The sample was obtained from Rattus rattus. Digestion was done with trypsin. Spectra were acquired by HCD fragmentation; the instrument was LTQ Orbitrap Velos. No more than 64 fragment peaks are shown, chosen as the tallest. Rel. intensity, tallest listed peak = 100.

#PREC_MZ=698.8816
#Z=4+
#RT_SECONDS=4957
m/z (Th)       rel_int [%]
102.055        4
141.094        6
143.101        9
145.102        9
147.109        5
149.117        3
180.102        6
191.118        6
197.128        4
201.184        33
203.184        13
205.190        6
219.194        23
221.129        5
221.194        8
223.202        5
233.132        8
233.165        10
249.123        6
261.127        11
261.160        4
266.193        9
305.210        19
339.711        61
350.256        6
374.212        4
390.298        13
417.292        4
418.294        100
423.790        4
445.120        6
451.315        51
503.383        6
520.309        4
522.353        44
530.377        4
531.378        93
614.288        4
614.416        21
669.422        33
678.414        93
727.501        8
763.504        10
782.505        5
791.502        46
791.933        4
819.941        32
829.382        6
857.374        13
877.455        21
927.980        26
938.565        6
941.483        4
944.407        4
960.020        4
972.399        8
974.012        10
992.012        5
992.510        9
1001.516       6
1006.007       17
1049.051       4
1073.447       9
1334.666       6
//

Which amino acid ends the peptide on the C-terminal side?
Lysine (K)

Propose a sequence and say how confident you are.
- (itraq8)-IIM(ox)LFTDGGEERAQEIFAK(itraq8) 99%

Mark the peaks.
102.055 [immonium E] | 221.129 [internal-FT-28] | 233.132 [internal-IM(ox)-28] | 233.165 [internal-LF-28] | 249.123 [internal-FT] | 261.127 [internal-IM(ox)] | 261.160 [internal-LF] | 305.210 [cleaved tag] | 374.212 [internal-IM(ox)L] | 390.298 [a1] | 418.294 [b1] | 451.315 [y1] | 503.383 [a2] | 520.309 [y6^2+] | 522.353 [y2] | 531.378 [b2] | 614.416 [b3-64] | 669.422 [y3] | 678.414 [b3] | 727.501 [b4-64] | 763.504 [a4] | 782.505 [y4] | 791.502 [b4] | 819.941 [y12^2+] | 877.455 [b13^2+] | 927.980 [y14^2+] | 938.565 [b5] | 941.483 [b14^2+] | 992.510 [y15-18^2+] | 1001.516 [y15^2+] | 1006.007 [b15^2+] | 1049.051 [y16-18^2+]

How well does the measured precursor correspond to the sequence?
From the calculated m/z, 698.8833, an error of -2.4 ppm follows.

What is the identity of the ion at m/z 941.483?
m/z 941.483 is b14^2+: the first 14 residues (IIMLFTDGGEERAQ), charge 2+.

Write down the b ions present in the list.
b1, b2, b3, b4, b5, b13, b14 and b15.